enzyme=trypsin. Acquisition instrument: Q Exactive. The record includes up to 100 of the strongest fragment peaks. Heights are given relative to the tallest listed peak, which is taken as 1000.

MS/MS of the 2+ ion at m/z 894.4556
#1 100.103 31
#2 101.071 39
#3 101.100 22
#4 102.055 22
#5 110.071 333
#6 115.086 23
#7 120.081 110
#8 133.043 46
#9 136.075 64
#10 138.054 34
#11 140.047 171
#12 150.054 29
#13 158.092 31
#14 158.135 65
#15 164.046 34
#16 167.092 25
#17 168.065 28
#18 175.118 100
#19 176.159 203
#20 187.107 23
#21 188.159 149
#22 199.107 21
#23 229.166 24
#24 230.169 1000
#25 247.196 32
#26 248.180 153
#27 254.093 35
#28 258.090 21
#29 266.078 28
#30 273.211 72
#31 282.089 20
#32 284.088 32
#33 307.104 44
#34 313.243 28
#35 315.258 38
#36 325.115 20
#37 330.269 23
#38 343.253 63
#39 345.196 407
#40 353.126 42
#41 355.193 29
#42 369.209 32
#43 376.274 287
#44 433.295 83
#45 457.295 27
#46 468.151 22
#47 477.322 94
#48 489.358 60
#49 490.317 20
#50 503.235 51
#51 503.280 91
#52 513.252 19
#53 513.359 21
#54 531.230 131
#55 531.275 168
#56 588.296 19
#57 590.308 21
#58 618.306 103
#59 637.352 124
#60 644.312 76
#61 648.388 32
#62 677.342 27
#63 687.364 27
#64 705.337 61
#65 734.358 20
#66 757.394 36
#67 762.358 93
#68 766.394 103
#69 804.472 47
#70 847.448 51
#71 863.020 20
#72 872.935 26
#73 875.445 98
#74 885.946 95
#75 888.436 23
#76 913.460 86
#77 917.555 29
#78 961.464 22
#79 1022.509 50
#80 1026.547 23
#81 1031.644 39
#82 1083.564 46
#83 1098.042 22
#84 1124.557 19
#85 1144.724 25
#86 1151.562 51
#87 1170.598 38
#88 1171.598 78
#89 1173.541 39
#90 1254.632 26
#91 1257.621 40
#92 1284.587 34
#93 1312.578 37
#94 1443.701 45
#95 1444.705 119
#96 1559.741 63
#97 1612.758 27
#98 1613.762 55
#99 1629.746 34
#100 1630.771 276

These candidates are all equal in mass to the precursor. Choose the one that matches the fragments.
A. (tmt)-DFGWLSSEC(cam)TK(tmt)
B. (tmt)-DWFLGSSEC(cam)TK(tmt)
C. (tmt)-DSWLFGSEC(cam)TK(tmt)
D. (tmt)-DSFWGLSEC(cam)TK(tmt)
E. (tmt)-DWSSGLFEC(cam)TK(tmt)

Option E.

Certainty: 0.99
Interpreted peaks: 376.274 [y1] | 477.322 [y2] | 637.352 [y3] | 766.394 [y4] | 913.460 [y5] | 1026.547 [y6] | 1083.564 [y7] | 1170.598 [y8] | 1257.621 [y9] | 1443.701 [y10] | 345.196 [b1] | 531.275 [b2] | 618.306 [b3] | 705.337 [b4] | 762.358 [b5] | 875.445 [b6] | 1022.509 [b7] | 1151.562 [b8] | 503.280 [a2] | 590.308 [a3] | 677.342 [a4] | 847.448 [a6] | 885.946 [prec-NH3++] | 102.055 [immonium E] | 120.081 [immonium F] | 133.043 [immonium C(cam)] | 230.169 [whole tag]